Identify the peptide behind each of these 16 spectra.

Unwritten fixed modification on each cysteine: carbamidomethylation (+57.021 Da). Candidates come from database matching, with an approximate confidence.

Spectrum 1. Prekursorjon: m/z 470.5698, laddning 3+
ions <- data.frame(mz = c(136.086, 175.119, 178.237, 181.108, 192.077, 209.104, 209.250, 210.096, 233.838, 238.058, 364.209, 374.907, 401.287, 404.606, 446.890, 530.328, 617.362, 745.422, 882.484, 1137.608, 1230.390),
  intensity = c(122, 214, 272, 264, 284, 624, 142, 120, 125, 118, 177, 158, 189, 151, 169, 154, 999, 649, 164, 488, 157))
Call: AHM[Oxidation]TAHQSELLR [99%]
Monoisotopic mass: 1408.6881 Da; Error: -0.4 ppm
What each peak is: 175.119 y1, 181.108 a2, 209.104 b2, 364.209 y6-H2O^2, 401.287 y3, 446.890 y11^3, 530.328 y4, 617.362 y5, 745.422 y6, 882.484 y7, 1137.608 y10-CH4SO

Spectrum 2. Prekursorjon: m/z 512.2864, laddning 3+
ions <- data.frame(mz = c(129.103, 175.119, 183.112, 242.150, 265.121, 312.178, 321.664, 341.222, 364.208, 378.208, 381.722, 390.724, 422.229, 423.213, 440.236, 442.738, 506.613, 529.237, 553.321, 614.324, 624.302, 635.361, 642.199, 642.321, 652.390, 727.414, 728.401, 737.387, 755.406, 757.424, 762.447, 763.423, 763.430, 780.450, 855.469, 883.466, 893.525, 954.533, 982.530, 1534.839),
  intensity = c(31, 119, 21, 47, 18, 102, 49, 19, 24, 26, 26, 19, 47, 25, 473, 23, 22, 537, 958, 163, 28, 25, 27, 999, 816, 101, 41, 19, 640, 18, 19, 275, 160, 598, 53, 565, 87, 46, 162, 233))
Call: ERNELLQVIQHR [99%]
Monoisotopic mass: 1533.8376 Da; Error: -0.1 ppm
What each peak is: 175.119 y1, 242.150 internal LQ, 265.121 b4^2, 312.178 y2, 321.664 b5^2, 378.208 b6^2, 390.724 y6^2, 422.229 y3-H2O, 423.213 y3-NH3, 440.236 y3, 506.613 p-NH3^3, 529.237 b4, 553.321 y4, 614.324 a5, 635.361 y5-NH3, 642.321 b5, 652.390 y5, 727.414 a6, 755.406 b6, 763.423 y6-NH3, 780.450 y6, 855.469 a7, 883.466 b7, 893.525 y7, 954.533 a8, 982.530 b8, 1534.839 p

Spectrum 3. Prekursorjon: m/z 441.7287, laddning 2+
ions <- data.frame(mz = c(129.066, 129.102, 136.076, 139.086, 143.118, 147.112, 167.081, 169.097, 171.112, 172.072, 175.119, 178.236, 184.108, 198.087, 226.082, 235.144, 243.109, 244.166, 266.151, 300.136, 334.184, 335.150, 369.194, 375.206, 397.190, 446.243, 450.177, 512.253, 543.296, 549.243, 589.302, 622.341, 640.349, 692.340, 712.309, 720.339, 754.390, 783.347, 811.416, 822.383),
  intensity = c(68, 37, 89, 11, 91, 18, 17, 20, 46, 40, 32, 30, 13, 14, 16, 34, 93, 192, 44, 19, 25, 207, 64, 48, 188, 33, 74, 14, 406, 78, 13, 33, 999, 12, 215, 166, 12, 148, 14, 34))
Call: AGNPPAMPK [99%]
Monoisotopic mass: 881.4429 Da; Error: -0.1 ppm
What each peak is: 129.066 b2, 129.102 y1-H2O, 147.112 y1, 169.097 internal PA, 172.072 internal GN, 226.082 b3-NH3, 243.109 b3, 244.166 y2, 266.151 internal PPA, 300.136 internal PAM, 375.206 y3, 397.190 internal PPAM, 446.243 y4, 543.296 y5, 640.349 y6, 754.390 y7, 811.416 y8

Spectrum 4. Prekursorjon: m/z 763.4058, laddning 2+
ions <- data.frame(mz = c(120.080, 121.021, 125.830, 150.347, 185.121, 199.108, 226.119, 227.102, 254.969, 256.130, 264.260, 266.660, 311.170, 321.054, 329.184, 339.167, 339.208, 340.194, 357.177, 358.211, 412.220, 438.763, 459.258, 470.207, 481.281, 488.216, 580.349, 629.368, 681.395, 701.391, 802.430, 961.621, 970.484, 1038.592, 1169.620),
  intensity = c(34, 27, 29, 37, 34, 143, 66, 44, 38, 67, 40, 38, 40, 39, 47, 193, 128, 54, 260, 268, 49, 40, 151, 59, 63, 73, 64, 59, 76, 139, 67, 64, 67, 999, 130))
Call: TPSAMPQLAAVTPNK [90%]
Monoisotopic mass: 1524.7970 Da; Error: +0.0 ppm
What each peak is: 199.108 b2, 226.119 internal PQ, 256.130 internal PSA, 329.184 a4, 339.167 b4-H2O, 357.177 b4, 358.211 y3, 412.220 internal VTPN, 459.258 y4, 470.207 b5-H2O, 488.216 b5, 580.349 internal PQLAAV, 629.368 y6, 1038.592 y10, 1169.620 y11

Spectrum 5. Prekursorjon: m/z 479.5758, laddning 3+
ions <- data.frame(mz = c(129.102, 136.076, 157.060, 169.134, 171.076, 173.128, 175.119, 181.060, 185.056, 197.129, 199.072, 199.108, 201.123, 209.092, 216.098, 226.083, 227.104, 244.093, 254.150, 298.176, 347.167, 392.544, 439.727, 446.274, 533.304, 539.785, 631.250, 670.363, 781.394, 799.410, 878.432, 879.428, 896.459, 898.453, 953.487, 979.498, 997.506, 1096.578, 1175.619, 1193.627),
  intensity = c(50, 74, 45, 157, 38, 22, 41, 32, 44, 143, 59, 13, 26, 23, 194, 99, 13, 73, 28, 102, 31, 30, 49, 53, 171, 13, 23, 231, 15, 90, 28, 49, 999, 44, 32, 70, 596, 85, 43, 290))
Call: NEPVTPEHSGTLR [99%]
Monoisotopic mass: 1435.7056 Da; Error: +0.0 ppm
What each peak is: 169.134 internal PV-CO, 173.128 internal VT-CO, 175.119 y1, 197.129 internal PV, 199.108 internal TP, 201.123 internal VT, 209.092 internal EP-H2O, 216.098 a2, 226.083 b2-H2O, 227.104 internal EP, 244.093 b2, 298.176 internal PVT, 439.727 y8-H2O^2, 446.274 y4, 533.304 y5, 539.785 y10-H2O^2, 670.363 y6, 781.394 y7-H2O, 799.410 y7, 879.428 y8-NH3, 896.459 y8, 979.498 y9-H2O, 997.506 y9, 1096.578 y10, 1175.619 y11-H2O, 1193.627 y11

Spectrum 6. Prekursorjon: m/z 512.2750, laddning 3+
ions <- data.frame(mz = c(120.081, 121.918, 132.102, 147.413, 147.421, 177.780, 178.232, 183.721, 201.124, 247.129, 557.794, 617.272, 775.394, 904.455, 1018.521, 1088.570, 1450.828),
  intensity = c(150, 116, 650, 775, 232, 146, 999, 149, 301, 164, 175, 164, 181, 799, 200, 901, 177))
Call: LDAPHIQELALSDL [90%]
Monoisotopic mass: 1533.8039 Da; Error: -0.5 ppm
What each peak is: 132.102 y1, 201.124 a2, 247.129 y2, 904.455 b8, 1088.570 b10

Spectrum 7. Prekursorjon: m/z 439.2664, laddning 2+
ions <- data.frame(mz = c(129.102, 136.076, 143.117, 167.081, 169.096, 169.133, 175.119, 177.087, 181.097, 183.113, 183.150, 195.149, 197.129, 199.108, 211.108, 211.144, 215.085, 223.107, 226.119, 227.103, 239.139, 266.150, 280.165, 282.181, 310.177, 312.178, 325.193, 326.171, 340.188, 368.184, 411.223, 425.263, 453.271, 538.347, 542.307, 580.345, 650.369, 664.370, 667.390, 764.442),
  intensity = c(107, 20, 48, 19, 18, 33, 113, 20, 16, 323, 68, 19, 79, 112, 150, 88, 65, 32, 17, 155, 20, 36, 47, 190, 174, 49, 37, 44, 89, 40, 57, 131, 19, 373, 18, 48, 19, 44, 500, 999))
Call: LPELLHR [95%]
Monoisotopic mass: 876.5181 Da; Error: +0.1 ppm
What each peak is: 175.119 y1, 183.150 a2, 199.108 internal PE-CO, 211.144 b2, 227.103 internal PE, 312.178 y2, 325.193 y5-H2O^2, 340.188 b3, 425.263 y3, 453.271 b4, 538.347 y4, 650.369 y5-NH3, 667.390 y5, 764.442 y6

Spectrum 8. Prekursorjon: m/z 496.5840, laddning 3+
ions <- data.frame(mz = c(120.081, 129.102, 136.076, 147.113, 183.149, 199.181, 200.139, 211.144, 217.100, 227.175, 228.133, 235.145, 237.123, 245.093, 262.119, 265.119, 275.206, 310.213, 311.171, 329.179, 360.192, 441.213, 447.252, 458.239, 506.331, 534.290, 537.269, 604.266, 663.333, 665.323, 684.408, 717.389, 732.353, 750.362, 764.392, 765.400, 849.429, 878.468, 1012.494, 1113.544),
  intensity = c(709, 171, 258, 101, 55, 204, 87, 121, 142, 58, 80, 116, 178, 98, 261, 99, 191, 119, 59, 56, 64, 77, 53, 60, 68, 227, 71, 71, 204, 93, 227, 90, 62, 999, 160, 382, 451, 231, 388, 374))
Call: FNLTYVSESGDKK [99%]
Monoisotopic mass: 1486.7304 Da; Error: -0.1 ppm
What each peak is: 120.081 imm. F, 129.102 y1-H2O, 136.076 imm. Y, 147.113 y1, 200.139 internal NL-CO, 228.133 internal NL, 237.123 internal TY-CO, 245.093 b2-NH3, 262.119 b2, 265.119 internal TY, 275.206 y2, 311.171 internal NLT-H2O, 329.179 internal NLT, 447.252 y4, 458.239 b4-H2O, 534.290 y5, 663.333 y6, 732.353 y7-H2O, 750.362 y7, 849.429 y8, 1012.494 y9, 1113.544 y10

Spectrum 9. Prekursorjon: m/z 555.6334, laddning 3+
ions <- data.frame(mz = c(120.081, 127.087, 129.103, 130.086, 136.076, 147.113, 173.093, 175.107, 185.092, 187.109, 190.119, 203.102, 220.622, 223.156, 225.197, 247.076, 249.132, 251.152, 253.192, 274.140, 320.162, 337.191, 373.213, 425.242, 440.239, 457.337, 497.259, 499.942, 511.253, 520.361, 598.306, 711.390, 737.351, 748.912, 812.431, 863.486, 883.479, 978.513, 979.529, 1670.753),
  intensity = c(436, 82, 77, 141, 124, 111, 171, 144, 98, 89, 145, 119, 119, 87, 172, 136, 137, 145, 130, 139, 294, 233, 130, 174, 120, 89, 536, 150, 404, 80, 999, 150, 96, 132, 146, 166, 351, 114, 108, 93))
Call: APHLYTVATLTGHAGR [90%]
Monoisotopic mass: 1663.8794 Da; Error: -0.6 ppm
What each peak is: 136.076 imm. Y, 220.622 y4^2, 249.132 y5^2, 440.239 y4, 497.259 y5, 598.306 y6, 711.390 y7, 812.431 y8, 883.479 y9

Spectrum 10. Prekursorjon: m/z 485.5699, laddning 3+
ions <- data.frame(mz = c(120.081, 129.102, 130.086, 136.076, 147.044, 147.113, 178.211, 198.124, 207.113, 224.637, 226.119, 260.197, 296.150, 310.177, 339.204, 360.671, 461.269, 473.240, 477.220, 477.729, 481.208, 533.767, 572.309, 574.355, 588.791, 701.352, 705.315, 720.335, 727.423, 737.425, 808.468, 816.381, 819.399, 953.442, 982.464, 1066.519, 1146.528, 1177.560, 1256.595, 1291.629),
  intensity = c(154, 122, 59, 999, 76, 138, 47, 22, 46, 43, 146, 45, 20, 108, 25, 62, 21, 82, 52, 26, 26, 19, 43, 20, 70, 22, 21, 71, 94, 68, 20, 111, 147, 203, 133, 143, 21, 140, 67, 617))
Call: YPQLHDEVYYK [99%]
Monoisotopic mass: 1453.6878 Da; Error: +0.1 ppm
What each peak is: 129.102 y1-H2O, 130.086 y1-NH3, 136.076 imm. Y, 147.113 y1, 198.124 internal PQ-CO, 226.119 internal PQ, 310.177 y2, 339.204 internal PQL, 473.240 y3, 477.220 y7^2, 481.208 internal HDEV, 533.767 y8^2, 572.309 y4, 588.791 y9-H2O^2, 701.352 y5, 720.335 internal PQLHDE, 816.381 y6, 953.442 y7, 982.464 b8, 1066.519 y8, 1177.560 y9-NH3, 1291.629 y10

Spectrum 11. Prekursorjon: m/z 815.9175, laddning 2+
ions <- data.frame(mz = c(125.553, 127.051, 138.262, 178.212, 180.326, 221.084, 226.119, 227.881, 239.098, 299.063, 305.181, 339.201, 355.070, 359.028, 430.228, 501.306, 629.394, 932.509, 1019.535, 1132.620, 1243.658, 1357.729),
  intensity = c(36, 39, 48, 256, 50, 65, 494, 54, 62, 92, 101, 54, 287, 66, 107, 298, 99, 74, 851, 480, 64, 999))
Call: GSEPQISSTDKPVSAK [90%]
Monoisotopic mass: 1629.8210 Da; Error: -0.3 ppm
What each peak is: 127.051 b2-H2O, 226.119 internal PQ, 305.181 y3, 339.201 internal PQI, 501.306 y5, 629.394 y6, 932.509 y9, 1019.535 y10, 1132.620 y11, 1243.658 y12-NH3, 1357.729 y13

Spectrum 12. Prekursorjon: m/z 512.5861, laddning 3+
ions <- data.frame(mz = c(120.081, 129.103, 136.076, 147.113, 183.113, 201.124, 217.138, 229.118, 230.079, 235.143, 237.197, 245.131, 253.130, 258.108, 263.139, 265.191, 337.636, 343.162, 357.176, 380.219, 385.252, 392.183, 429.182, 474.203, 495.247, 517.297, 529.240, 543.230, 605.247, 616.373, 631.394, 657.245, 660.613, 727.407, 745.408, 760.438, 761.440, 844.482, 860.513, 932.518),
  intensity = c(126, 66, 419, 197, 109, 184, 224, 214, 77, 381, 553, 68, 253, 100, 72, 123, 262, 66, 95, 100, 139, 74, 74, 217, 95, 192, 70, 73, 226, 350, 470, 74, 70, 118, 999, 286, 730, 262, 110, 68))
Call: MLDNMSVEVEQIK [99%]
Monoisotopic mass: 1534.7371 Da; Error: -0.4 ppm
What each peak is: 129.103 y1-H2O, 147.113 y1, 217.138 a2, 245.131 b2, 343.162 internal LDN, 357.176 internal VEQ, 474.203 b4, 517.297 y4, 605.247 b5, 616.373 y5, 727.407 y6-H2O, 745.408 y6, 844.482 y7

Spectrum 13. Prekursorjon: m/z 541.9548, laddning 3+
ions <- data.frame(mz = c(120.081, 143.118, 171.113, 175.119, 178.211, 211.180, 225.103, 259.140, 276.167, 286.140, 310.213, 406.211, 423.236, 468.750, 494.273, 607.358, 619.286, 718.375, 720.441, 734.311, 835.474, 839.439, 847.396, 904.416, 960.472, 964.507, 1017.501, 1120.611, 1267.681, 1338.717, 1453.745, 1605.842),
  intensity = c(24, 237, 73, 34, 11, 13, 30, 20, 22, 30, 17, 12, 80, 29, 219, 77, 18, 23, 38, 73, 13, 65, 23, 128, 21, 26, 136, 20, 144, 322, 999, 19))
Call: GLDAFREDLLAFTR [99%]
Monoisotopic mass: 1622.8417 Da; Error: +0.6 ppm
What each peak is: 120.081 imm. F, 143.118 a2, 171.113 b2, 175.119 y1, 259.140 y2-NH3, 276.167 y2, 286.140 b3, 406.211 y3-NH3, 423.236 y3, 494.273 y4, 607.358 y5, 718.375 y12-H2O^2, 720.441 y6, 835.474 y7, 904.416 b8, 964.507 y8, 1017.501 b9, 1120.611 y9, 1267.681 y10, 1338.717 y11, 1453.745 y12

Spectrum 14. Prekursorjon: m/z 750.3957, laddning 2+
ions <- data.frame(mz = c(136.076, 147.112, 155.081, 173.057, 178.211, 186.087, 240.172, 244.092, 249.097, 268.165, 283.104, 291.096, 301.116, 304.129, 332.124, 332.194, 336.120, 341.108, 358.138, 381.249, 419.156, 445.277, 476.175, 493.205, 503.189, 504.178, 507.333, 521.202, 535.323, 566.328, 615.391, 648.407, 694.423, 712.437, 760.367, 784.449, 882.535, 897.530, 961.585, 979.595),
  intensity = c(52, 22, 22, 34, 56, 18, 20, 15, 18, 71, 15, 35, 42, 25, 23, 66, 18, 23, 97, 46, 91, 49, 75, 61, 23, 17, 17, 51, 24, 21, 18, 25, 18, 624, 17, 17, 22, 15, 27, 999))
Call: GDQGYPGIPGLIGQK [99%]
Monoisotopic mass: 1498.7780 Da; Error: -0.8 ppm
What each peak is: 136.076 imm. Y, 147.112 y1, 155.081 internal PG, 173.057 b2, 186.087 internal QG, 244.092 internal DQ, 268.165 internal PGI, 283.104 b3-H2O, 301.116 b3, 332.194 y3, 341.108 b4-NH3, 358.138 b4, 381.249 internal IPGL, 445.277 y4, 493.205 a5, 503.189 b5-H2O, 504.178 b5-NH3, 521.202 b5, 535.323 internal PGIPGL, 566.328 internal PGLIGQ, 615.391 y6, 712.437 y7, 882.535 y9, 979.595 y10

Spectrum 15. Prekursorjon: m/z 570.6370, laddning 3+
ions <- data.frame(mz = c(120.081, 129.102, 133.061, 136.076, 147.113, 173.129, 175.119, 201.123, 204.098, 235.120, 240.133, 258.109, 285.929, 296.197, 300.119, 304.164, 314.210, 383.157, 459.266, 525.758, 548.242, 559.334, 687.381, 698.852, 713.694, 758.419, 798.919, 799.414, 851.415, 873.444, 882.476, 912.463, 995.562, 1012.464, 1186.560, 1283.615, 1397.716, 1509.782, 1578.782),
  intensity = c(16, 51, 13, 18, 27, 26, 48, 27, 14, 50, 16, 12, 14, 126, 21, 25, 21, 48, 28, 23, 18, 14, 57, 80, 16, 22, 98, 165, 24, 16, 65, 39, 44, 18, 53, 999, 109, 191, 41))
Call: LSLLPHTFPRDEER [99%]
Monoisotopic mass: 1708.8897 Da; Error: -0.3 ppm
What each peak is: 120.081 imm. F, 173.129 a2, 175.119 y1, 201.123 b2, 235.120 internal PH, 296.197 b3-H2O, 304.164 y2, 314.210 b3, 698.852 y11^2, 1186.560 y9, 1283.615 y10, 1509.782 y12

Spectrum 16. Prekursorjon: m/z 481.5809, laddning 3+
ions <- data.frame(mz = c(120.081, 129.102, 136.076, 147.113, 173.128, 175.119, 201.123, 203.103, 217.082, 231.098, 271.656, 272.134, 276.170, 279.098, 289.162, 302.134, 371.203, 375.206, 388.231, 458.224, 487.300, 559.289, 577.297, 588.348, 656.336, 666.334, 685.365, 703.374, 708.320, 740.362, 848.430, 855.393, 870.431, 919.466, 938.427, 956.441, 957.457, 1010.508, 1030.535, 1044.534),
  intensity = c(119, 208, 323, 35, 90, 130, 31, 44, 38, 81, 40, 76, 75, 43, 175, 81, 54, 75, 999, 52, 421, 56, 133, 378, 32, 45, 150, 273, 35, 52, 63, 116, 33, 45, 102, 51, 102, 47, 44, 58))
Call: FKTEAYDTVVNR [98%]
Monoisotopic mass: 1441.7201 Da; Error: +0.5 ppm
What each peak is: 120.081 imm. F, 136.076 imm. Y, 173.128 internal TV-CO, 175.119 y1, 201.123 internal TV, 203.103 internal TE-CO, 217.082 internal DT, 231.098 internal TE, 272.134 y2-NH3, 276.170 b2, 279.098 internal YD, 289.162 y2, 302.134 internal TEA, 371.203 y3-NH3, 388.231 y3, 487.300 y4, 559.289 b5-H2O, 577.297 b5, 588.348 y5, 685.365 y6-H2O, 703.374 y6, 740.362 b6, 848.430 y7-H2O, 855.393 b7, 919.466 y8-H2O, 938.427 b8-H2O, 956.441 b8

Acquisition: Species in the dataset: Spodoptera frugiperda and Trichoplusia ni. Digestion of the proteins employed trypsin. Processing: isotope clusters collapsed and converted to charge 1; other peaks left as measured.